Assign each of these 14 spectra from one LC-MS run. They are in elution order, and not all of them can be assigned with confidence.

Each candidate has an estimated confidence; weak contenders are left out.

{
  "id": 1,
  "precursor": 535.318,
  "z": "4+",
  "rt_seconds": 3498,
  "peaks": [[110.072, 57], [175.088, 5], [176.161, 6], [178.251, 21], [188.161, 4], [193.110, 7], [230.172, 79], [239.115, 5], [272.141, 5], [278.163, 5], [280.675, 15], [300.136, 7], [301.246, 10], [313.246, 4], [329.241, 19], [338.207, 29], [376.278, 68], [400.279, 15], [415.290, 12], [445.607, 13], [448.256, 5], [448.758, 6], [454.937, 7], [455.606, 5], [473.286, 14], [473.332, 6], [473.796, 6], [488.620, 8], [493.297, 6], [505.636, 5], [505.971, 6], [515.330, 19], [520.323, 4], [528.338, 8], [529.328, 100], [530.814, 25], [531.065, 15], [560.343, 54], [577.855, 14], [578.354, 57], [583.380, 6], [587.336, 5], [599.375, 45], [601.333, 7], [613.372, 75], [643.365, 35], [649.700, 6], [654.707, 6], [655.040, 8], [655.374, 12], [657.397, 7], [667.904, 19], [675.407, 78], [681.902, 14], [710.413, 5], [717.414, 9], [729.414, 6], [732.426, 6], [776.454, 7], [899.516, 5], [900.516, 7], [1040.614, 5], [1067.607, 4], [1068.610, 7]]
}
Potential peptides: {"(+229.16)-VAQDGK(+229.16)PAHTPW(+15.99)K(+229.16)": "75%"}
Fragment assignments: imm. H at 110.07, cleaved tag at 230.17, int HT at 239.12, int PW(+15.99)-CO at 272.14, int PW(+15.99) at 300.14, a1 at 301.25, b1 at 329.24, y3²⁺ at 338.21, y1 at 376.28, b2 at 400.28, int GK(+229.16) at 415.29, y5-H2O²⁺ at 448.26, y5-H2O²⁺ isotope at 448.76, b9³⁺ at 454.94, b10³⁺ at 488.62, b6-H2O²⁺ at 520.32, b3 at 528.34, b6²⁺ at 529.33, precursor-H2O⁴⁺ at 530.81, precursor-NH3⁴⁺ at 531.07, y2-H2O at 560.34, b7²⁺ at 577.86, y2 at 578.35, int GK(+229.16)PA at 583.38, b8²⁺ at 613.37, b4 at 643.37, y3-H2O at 657.40, y3 at 675.41, b9²⁺ at 681.90, b10²⁺ at 732.43, y4 at 776.45, b6-NH3 at 1040.61

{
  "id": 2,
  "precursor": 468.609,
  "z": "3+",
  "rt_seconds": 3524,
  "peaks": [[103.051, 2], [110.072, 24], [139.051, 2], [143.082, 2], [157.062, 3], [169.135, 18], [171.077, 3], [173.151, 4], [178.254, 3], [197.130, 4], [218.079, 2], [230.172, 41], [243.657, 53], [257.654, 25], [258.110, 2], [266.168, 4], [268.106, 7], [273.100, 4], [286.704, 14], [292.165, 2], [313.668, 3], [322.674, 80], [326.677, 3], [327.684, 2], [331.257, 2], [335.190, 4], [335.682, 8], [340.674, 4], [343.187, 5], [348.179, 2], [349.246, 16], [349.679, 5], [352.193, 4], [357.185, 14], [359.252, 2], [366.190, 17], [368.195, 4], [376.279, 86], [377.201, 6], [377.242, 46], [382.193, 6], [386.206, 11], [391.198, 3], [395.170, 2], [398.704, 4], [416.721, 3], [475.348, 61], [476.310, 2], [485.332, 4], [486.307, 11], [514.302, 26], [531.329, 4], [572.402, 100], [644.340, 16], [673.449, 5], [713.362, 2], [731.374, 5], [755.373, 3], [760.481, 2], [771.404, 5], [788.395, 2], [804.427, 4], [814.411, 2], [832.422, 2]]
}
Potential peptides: no peptide assigned

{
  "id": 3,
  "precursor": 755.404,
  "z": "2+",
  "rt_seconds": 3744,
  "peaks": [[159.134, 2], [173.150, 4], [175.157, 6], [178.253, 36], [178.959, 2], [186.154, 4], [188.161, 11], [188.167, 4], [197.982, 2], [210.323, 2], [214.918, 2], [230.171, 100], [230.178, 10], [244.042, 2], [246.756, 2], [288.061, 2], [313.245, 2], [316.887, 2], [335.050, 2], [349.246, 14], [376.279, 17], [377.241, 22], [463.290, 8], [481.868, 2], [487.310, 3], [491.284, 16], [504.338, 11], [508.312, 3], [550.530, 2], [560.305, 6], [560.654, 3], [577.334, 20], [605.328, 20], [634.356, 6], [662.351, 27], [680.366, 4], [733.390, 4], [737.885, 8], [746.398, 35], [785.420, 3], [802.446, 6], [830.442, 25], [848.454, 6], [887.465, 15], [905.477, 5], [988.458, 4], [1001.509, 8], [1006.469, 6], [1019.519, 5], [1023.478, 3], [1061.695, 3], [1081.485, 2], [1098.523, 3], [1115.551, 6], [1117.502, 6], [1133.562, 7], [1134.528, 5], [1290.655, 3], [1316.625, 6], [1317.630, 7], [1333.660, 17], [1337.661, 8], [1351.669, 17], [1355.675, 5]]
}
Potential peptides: {"(+229.16)-FNNGP(+15.99)AC(+57.02)QK(+229.16)": "70%"}
Fragment assignments: cleaved tag at 230.17, a1 at 349.25, y1 at 376.28, b1 at 377.24, a2 at 463.29, y2-NH3 at 487.31, b2 at 491.28, y2 at 504.34, a3 at 577.33, b3 at 605.33, a4 at 634.36, b4 at 662.35, precursor-H2O²⁺ at 746.40, y5 at 848.45, y6 at 905.48, b7-H2O at 988.46, b7 at 1006.47, y7 at 1019.52, b8-NH3 at 1117.50, y8 at 1133.56, b8 at 1134.53

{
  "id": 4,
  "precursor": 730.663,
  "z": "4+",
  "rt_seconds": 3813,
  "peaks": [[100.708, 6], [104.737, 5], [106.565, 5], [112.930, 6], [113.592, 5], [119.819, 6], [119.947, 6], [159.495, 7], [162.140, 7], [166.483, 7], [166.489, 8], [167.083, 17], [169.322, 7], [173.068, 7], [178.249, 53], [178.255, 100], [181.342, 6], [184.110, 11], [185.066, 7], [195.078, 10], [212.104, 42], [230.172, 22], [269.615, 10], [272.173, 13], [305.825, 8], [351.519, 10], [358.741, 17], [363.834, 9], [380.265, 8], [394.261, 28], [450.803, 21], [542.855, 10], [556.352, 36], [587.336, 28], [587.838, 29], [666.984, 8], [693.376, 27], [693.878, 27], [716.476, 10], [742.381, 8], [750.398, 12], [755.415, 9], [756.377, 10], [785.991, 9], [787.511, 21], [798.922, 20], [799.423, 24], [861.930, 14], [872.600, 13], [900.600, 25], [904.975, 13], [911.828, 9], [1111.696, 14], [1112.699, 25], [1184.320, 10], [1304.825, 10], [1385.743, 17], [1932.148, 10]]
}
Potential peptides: {"(+229.16)-K(+229.16)EALPNPNPNPN(+0.98)GSTANK(+229.16)NPR as its M+1 isotope": "65%"}
Fragment assignments: cleaved tag at 230.17, y2 at 272.17, b2²⁺ at 358.74, b3²⁺ at 394.26, b4²⁺ at 450.80, b6²⁺ at 556.35, y9²⁺ at 587.34, y9²⁺ isotope at 587.84, y11²⁺ at 693.38, y11²⁺ isotope at 693.88, b2 at 716.48, y12²⁺ at 750.40, b3 at 787.51, y13²⁺ at 798.92, y13²⁺ isotope at 799.42, a4 at 872.60, b4 at 900.60, b6 at 1111.70, b6 isotope at 1112.70, y11 at 1385.74

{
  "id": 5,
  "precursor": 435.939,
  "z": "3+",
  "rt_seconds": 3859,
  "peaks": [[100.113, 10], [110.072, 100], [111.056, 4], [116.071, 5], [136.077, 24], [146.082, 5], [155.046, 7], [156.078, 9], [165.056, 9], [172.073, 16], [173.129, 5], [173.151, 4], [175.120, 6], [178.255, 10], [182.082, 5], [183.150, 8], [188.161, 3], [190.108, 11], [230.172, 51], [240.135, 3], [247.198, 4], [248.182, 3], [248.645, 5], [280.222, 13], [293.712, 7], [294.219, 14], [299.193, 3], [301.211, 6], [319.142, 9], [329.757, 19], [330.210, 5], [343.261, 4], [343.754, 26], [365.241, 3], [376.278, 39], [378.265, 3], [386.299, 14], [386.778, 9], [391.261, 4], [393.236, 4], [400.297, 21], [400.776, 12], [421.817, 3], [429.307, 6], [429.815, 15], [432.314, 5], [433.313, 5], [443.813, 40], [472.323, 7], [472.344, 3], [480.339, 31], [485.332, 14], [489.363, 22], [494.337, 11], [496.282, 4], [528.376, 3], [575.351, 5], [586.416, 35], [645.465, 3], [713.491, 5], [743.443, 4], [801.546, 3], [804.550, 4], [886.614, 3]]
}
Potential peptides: {"(+229.16)-K(+229.16)VLSTHY": "95%"}
Monoisotopic mass: 1304.7858 Da
Peptide ends: one end was not made by the enzyme
Order not fixed by the main ion series: none
Fragment assignments: imm. H at 110.07, imm. Y at 136.08, y1 at 182.08, cleaved tag at 230.17, b1²⁺ at 294.22, y2 at 319.14, b2²⁺ at 343.75, b3²⁺ at 400.30, b4²⁺ at 443.81, b5-H2O²⁺ at 485.33, b5²⁺ at 494.34, b4 at 886.61

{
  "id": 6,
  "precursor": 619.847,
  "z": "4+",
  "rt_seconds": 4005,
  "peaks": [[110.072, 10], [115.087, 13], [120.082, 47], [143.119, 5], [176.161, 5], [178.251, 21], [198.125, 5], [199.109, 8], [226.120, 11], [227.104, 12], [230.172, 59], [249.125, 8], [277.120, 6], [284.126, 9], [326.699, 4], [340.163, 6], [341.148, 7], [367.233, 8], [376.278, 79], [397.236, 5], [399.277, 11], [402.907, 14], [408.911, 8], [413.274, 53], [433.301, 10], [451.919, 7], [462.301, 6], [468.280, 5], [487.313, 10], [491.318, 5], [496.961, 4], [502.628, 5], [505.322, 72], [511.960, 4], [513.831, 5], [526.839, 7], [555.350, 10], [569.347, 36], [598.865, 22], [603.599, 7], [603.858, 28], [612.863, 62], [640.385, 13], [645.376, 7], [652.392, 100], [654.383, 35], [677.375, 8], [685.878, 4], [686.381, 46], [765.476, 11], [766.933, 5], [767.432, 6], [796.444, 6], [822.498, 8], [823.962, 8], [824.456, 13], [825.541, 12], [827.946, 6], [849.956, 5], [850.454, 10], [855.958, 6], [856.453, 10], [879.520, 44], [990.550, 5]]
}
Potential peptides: {"(+229.16)-HTK(+229.16)PSQSM(+15.99)PQ(+0.98)GGIFEK(+229.16)": "95%"}
Monoisotopic mass: 2475.3400 Da
Order not fixed by the main ion series: P4-Q6, P9-Q10
Fragment assignments: imm. H at 110.07, imm. F at 120.08, int PQ(+0.98)-CO at 199.11, int PQ(+0.98) at 227.10, cleaved tag at 230.17, int FE-CO at 249.13, int FE at 277.12, int PQ(+0.98)G at 284.13, y3²⁺ at 326.70, int PQ(+0.98)GG at 341.15, b1 at 367.23, y1 at 376.28, b7³⁺ at 408.91, b3²⁺ at 413.27, b2 at 468.28, y2-H2O at 487.31, y2 at 505.32, b6²⁺ at 569.35, b7-H2O²⁺ at 603.86, b7²⁺ at 612.86, y3 at 652.39, b8-H2O²⁺ at 677.38, b8²⁺ at 686.38, y4 at 765.48, y5 at 822.50, b3 at 825.54, b11²⁺ at 827.95, b12²⁺ at 856.45, y6 at 879.52, y7-H2O at 990.55

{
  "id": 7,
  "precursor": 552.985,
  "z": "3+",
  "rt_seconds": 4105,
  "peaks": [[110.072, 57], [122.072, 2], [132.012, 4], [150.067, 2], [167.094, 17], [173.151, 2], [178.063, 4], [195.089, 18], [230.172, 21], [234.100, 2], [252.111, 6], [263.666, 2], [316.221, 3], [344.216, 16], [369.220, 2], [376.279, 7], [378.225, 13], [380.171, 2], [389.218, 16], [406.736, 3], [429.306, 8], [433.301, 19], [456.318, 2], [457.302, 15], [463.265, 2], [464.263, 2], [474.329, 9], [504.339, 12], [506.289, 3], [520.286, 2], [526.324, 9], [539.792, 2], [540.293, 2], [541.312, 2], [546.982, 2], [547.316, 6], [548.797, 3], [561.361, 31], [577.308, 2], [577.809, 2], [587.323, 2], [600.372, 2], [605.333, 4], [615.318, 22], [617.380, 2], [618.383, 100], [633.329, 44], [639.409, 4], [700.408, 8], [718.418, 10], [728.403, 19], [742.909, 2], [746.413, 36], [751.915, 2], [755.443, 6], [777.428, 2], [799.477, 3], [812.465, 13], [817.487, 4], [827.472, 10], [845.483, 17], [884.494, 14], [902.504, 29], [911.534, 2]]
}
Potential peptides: unknown

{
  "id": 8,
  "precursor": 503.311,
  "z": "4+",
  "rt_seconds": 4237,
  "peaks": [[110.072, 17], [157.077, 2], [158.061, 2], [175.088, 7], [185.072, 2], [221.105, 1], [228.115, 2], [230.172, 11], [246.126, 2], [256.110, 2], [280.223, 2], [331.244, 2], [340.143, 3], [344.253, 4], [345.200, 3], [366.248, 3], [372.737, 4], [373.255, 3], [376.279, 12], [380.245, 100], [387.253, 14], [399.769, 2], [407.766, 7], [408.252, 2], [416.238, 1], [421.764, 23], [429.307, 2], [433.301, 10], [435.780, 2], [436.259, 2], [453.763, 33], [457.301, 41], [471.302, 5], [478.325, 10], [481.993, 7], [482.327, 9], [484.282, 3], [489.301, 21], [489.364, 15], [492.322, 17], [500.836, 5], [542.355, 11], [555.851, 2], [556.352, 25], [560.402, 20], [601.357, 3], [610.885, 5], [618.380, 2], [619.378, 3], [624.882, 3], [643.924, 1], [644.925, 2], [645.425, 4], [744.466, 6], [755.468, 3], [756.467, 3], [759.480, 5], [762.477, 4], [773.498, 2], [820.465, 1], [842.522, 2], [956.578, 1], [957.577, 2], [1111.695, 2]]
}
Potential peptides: {"(+229.16)-DAK(+229.16)PLQHW(+15.99)ALK(+229.16)": "90%"}
Monoisotopic mass: 2009.2031 Da
Order not fixed by the main ion series: none
Fragment assignments: imm. H at 110.07, cleaved tag at 230.17, b1 at 345.20, y1 at 376.28, b3²⁺ at 387.25, b2 at 416.24, b4²⁺ at 435.78, b8³⁺ at 484.28, y2 at 489.36, b5²⁺ at 492.32, b6²⁺ at 556.35, y3 at 560.40, y8²⁺ at 619.38, b7²⁺ at 624.88, y4-H2O at 744.47, b3-NH3 at 756.47, y4 at 762.48, b3 at 773.50, b6 at 1111.70

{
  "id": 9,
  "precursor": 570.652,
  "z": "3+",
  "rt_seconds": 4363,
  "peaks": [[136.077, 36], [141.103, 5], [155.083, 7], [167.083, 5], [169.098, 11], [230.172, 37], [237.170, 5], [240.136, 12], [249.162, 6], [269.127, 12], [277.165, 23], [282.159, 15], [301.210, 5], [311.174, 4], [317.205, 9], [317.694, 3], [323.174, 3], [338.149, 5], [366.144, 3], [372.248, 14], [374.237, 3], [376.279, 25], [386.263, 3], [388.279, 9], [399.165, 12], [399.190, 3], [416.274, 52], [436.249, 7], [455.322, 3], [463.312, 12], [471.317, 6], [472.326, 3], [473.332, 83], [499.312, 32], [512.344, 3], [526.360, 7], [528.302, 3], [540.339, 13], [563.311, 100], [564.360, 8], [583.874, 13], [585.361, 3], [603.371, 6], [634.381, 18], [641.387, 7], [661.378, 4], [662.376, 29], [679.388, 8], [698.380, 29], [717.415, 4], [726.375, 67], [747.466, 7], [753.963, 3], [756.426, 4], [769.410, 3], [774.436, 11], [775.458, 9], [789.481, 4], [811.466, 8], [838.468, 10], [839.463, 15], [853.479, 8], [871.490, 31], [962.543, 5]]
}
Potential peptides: no reliable match

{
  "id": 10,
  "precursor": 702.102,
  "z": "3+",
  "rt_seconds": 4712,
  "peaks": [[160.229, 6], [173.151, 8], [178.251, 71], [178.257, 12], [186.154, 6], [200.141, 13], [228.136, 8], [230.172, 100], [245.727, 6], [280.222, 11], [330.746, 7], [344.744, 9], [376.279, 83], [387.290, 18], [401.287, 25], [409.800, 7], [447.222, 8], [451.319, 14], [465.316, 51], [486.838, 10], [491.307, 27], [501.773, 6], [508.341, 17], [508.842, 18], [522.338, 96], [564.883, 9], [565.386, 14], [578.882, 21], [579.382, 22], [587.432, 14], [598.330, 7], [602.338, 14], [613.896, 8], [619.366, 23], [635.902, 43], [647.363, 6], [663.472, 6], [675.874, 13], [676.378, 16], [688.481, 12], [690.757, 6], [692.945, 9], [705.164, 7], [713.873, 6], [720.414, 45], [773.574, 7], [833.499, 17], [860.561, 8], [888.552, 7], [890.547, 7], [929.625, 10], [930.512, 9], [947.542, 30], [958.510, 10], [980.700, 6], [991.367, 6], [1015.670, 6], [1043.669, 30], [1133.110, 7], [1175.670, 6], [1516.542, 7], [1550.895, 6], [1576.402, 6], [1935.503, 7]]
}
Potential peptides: {"(+229.16)-K(+229.16)TLQNINLTQDK(+229.16) as its M+1 isotope": "99%"}
Monoisotopic mass: 2102.2668 Da
Order not fixed by the main ion series: none
Fragment assignments: int NI-CO at 200.14, int NI at 228.14, cleaved tag at 230.17, b2²⁺ at 344.74, y1 at 376.28, b3²⁺ at 401.29, b4²⁺ at 465.32, y2 at 491.31, b5²⁺ at 522.34, b6²⁺ at 578.88, b6²⁺ isotope at 579.38, b1 at 587.43, y3-NH3 at 602.34, y3 at 619.37, b7²⁺ at 635.90, b2 at 688.48, y4 at 720.41, a3 at 773.57, y5 at 833.50, b4 at 929.63, y6-NH3 at 930.51, y6 at 947.54, a5 at 1015.67, b5 at 1043.67

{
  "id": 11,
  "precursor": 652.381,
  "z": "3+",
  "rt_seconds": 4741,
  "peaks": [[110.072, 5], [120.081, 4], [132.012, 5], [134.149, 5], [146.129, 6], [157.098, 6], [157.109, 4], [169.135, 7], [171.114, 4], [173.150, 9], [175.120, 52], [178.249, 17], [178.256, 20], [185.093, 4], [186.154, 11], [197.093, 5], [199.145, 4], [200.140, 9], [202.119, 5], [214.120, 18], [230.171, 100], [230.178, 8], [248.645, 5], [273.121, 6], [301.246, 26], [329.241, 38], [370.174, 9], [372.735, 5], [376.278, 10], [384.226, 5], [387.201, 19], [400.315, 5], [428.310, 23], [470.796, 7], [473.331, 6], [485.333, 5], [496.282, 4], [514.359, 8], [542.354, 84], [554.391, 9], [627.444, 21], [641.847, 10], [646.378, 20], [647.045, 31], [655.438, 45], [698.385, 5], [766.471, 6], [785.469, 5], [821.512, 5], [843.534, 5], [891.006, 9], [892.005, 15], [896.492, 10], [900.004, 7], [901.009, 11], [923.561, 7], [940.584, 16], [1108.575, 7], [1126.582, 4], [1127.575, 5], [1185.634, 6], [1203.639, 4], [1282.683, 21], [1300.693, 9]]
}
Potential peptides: {"(+229.16)-VVNLP(+15.99)SC(+57.02)PVK(+229.16)PDR": "50%"}
Fragment assignments: y1-H2O at 157.11, y1 at 175.12, int VN at 214.12, cleaved tag at 230.17, y2-NH3 at 273.12, a1 at 301.25, b1 at 329.24, y3-NH3 at 370.17, y4²⁺ at 372.74, y3 at 387.20, a2 at 400.32, b2 at 428.31, y6²⁺ at 470.80, a3 at 514.36, b3 at 542.35, int PVK(+229.16) at 554.39, a4 at 627.44, y9-H2O²⁺ at 641.85, precursor-H2O³⁺ at 646.38, b4 at 655.44, y10-H2O²⁺ at 698.39, int PVK(+229.16)PD at 766.47, y5 at 843.53, b12²⁺ at 891.01, y6-NH3 at 923.56, y6 at 940.58, y9-H2O at 1282.68, y9 at 1300.69

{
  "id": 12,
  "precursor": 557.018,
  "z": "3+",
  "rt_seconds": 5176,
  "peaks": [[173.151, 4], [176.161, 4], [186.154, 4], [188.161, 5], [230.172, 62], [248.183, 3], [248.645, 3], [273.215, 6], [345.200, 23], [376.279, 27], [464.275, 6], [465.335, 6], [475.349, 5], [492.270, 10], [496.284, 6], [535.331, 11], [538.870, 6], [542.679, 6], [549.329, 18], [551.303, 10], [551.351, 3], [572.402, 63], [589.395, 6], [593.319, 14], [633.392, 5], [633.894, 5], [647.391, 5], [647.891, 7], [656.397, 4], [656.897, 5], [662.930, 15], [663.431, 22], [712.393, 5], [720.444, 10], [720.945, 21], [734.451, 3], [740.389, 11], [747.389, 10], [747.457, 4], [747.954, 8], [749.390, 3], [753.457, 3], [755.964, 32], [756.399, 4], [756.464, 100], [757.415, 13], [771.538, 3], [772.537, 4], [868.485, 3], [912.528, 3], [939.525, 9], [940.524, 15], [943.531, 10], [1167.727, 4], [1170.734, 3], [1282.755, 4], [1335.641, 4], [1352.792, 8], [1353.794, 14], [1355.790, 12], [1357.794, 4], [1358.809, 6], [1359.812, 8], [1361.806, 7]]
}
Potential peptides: {"(+229.16)-DFTFK(+229.16)PVK(+229.16)": "99%"}
Monoisotopic mass: 1668.0219 Da
Peptide ends: one end was not made by the enzyme
Order not fixed by the main ion series: none
Fragment assignments: cleaved tag at 230.17, b1 at 345.20, y1 at 376.28, a2 at 464.28, y4²⁺ at 465.34, y2 at 475.35, b2 at 492.27, y5²⁺ at 538.87, b5²⁺ at 549.33, y3 at 572.40, y6²⁺ at 589.40, b3 at 593.32, b7²⁺ at 647.39, b7²⁺ isotope at 647.89, y7²⁺ at 662.93, y7²⁺ isotope at 663.43, a4 at 712.39, b4 at 740.39, int FTFK(+229.16) at 753.46

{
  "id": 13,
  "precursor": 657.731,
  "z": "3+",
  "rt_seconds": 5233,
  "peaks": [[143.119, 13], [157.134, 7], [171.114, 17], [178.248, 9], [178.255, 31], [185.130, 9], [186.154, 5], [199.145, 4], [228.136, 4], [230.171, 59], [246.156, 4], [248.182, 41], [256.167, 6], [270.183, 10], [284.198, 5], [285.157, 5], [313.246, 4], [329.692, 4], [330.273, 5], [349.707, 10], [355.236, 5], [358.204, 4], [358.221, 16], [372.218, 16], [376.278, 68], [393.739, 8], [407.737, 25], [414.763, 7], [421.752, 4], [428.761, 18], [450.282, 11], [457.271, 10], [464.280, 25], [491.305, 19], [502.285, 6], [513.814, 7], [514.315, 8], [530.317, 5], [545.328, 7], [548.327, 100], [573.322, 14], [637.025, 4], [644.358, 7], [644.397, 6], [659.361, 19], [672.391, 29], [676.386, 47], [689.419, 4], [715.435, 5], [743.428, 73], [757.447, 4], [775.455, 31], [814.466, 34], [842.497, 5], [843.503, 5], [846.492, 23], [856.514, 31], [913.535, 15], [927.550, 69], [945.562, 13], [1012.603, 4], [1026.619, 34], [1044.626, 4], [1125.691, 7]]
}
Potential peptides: {"(+229.16)-GTNAVAIAVVAVQGDK(+229.16)": "99%"}
Monoisotopic mass: 1970.1566 Da
Peptide ends: one end was not made by the enzyme
Order not fixed by the main ion series: G1-N3
Fragment assignments: int AV-CO at 143.12, int AI-CO at 157.13, int AV at 171.11, int AI at 185.13, int VV at 199.15, int VQ at 228.14, cleaved tag at 230.17, y2²⁺ at 246.16, int AIA at 256.17, int AVV at 270.18, int VAI at 284.20, int NAV at 285.16, y4-H2O²⁺ at 329.69, int AVAI at 355.24, y1 at 376.28, y7-H2O²⁺ at 464.28, y2 at 491.31, b3 at 502.29, y8-H2O²⁺ at 513.81, y8-H2O²⁺ isotope at 514.32, y3-H2O at 530.32, a4 at 545.33, y3 at 548.33, b4 at 573.32, a5 at 644.40, y4-NH3 at 659.36, b5 at 672.39, y4 at 676.39, a6 at 715.44, b6 at 743.43, y5-H2O at 757.45, y5 at 775.46, y6 at 846.49, b7 at 856.51, b8 at 927.55, y7 at 945.56, b9 at 1026.62, y8 at 1044.63, b10 at 1125.69

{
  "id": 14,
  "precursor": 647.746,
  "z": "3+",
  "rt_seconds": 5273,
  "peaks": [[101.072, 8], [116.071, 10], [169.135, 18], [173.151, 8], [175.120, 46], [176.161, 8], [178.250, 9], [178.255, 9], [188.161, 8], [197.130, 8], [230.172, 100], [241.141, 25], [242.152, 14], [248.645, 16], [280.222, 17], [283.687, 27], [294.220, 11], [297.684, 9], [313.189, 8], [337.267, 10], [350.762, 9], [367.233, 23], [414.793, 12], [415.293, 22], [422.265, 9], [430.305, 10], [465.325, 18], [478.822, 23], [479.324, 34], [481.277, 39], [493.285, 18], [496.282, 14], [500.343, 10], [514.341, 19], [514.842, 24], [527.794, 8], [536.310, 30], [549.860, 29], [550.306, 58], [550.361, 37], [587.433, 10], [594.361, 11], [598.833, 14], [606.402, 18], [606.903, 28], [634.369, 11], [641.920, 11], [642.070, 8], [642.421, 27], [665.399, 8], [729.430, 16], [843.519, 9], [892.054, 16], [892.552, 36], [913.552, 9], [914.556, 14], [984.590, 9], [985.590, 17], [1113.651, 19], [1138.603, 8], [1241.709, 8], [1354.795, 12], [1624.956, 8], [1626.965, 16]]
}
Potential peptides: {"(+229.16)-K(+229.16)LQQAALAIQLER as its M+1 isotope": "99%"}
Monoisotopic mass: 1939.1984 Da
Order not fixed by the main ion series: I9-E12
Fragment assignments: imm. Q at 101.07, y1 at 175.12, cleaved tag at 230.17, b1²⁺ at 294.22, b2²⁺ at 350.76, b3²⁺ at 414.79, b3²⁺ isotope at 415.29, b4²⁺ at 478.82, b4²⁺ isotope at 479.32, b5²⁺ at 514.34, b5²⁺ isotope at 514.84, b6²⁺ at 549.86, b6²⁺ isotope at 550.36, b1 at 587.43, b7²⁺ at 606.40, b7²⁺ isotope at 606.90, b8²⁺ at 641.92, b8²⁺ isotope at 642.42, y6 at 729.43, y8 at 913.55, y8 isotope at 914.56, y9 at 984.59, y9 isotope at 985.59

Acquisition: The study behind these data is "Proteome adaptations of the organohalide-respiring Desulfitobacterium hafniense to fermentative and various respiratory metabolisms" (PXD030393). Sample source (organism): Desulfitobacterium hafniense DCB-2. Sample conditions: strain: DCB-2; material: cells; extract: OFF-Gel peptide fraction; fraction: 11. Digested with trypsin. The mass spectrometer used was Orbitrap Fusion Lumos, with HCD as the fragmentation method.